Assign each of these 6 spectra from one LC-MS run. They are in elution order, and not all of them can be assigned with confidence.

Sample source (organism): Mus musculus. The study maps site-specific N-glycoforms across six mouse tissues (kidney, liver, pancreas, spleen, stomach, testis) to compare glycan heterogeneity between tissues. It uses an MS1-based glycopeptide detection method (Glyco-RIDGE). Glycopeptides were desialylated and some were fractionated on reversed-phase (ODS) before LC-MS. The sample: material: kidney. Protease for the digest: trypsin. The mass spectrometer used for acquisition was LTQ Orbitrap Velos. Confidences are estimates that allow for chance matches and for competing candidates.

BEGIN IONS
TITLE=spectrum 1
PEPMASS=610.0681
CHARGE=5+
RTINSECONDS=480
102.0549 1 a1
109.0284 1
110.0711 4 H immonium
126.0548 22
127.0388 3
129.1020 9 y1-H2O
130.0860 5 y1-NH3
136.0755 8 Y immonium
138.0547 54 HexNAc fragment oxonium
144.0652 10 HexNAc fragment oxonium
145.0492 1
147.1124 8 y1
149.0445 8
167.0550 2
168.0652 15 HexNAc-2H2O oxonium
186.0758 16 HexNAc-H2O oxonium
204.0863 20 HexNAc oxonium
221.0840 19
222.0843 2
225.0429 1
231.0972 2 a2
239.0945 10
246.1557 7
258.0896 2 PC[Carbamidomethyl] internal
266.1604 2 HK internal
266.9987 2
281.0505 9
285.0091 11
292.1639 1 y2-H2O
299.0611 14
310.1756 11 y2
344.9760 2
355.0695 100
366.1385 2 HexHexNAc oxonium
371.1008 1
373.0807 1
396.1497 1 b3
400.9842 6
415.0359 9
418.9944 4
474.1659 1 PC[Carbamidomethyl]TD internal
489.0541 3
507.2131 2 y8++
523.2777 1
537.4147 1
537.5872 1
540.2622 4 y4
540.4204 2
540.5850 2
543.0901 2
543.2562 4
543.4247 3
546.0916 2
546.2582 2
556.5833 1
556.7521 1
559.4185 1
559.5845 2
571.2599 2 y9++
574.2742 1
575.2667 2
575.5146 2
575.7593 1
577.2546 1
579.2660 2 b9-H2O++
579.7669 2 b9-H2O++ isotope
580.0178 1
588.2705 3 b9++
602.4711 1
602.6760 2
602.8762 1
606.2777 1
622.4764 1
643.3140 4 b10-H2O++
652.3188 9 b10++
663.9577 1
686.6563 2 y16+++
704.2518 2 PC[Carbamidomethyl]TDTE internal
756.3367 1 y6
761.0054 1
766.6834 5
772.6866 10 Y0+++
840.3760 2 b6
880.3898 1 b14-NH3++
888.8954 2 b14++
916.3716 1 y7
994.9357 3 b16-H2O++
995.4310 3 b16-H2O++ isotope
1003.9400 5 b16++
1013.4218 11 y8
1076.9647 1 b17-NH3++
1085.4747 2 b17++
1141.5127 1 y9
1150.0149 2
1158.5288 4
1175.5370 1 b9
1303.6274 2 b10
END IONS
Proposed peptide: EEHC[Carbamidomethyl]RKPTHKPC[Carbamidomethyl]TDTEYK plus O-linked sugar of composition HexNAc2Hex2 (+730.264 Da), site not determined
How sure: 90%

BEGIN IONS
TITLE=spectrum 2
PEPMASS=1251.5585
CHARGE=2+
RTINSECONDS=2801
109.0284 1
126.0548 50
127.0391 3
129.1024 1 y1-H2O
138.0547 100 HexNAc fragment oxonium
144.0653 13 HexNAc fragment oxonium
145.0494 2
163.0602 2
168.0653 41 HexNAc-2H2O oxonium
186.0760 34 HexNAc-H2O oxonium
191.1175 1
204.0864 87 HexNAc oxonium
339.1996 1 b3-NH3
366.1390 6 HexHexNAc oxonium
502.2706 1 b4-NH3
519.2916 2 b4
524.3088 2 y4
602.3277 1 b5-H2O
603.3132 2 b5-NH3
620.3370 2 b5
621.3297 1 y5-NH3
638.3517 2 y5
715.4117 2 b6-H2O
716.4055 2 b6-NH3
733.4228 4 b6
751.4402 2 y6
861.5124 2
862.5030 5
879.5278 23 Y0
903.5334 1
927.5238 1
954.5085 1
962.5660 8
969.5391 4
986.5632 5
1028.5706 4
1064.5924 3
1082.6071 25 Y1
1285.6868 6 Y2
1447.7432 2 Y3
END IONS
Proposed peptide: KLN[Glycan:HexNAc4Hex5]YTLK
How sure: 90%
Monoisotopic mass: 2501.1042 Da
Protein's organism: Mus musculus

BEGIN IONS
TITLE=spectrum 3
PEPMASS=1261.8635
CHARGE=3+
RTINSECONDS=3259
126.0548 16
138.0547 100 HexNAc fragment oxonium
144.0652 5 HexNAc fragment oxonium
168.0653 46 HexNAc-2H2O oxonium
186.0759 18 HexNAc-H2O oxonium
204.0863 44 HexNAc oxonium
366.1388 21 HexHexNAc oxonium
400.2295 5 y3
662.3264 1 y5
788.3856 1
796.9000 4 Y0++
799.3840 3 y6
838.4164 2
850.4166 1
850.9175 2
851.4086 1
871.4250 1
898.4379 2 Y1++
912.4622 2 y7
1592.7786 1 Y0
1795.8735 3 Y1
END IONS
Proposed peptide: N[Glycan:HexNAc6Hex6]STQHIIHFDQPR
How sure: 90%
Monoisotopic mass: 3782.5787 Da
Protein's organism: Mus musculus

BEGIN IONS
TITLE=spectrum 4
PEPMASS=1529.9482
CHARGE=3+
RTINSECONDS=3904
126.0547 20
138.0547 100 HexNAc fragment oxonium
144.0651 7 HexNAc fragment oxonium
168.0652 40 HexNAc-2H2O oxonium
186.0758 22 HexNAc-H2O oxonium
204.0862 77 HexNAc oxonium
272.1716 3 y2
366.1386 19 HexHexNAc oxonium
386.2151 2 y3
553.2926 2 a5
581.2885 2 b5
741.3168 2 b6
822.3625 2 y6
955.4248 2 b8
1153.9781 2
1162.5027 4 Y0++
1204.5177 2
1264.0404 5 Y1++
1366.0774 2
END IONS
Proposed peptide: MLAQHC[Carbamidomethyl]VDANNTFC[Carbamidomethyl]FENPR, glycosylated (about 2264 Da of glycan, composition uncertain)
How sure: 90%

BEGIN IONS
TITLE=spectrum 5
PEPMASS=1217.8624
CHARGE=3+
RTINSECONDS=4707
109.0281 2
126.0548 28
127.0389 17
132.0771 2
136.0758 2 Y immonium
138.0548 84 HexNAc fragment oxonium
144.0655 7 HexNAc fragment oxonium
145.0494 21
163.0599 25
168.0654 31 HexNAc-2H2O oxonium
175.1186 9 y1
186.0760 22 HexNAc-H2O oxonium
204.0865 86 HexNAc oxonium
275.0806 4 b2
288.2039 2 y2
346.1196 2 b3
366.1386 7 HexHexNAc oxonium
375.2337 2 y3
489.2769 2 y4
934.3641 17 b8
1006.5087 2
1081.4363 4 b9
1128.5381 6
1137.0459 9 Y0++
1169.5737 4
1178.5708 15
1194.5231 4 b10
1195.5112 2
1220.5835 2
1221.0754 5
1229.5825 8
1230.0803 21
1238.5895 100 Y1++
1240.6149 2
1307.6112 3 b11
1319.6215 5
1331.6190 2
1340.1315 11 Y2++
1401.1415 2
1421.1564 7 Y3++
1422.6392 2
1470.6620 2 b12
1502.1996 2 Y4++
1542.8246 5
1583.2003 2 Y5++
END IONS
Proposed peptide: NC[Carbamidomethyl]ATSREDFLIYSLN[Glycan:HexNAc2Hex6]NSLR
How sure: 90%
Monoisotopic mass: 3650.5663 Da
Protein's organism: Mus musculus

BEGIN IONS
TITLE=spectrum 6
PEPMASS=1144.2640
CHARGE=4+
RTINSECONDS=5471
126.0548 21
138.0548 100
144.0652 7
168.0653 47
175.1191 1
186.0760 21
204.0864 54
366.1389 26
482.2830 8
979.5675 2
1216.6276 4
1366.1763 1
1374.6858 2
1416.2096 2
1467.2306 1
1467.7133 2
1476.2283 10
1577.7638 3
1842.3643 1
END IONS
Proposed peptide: not identified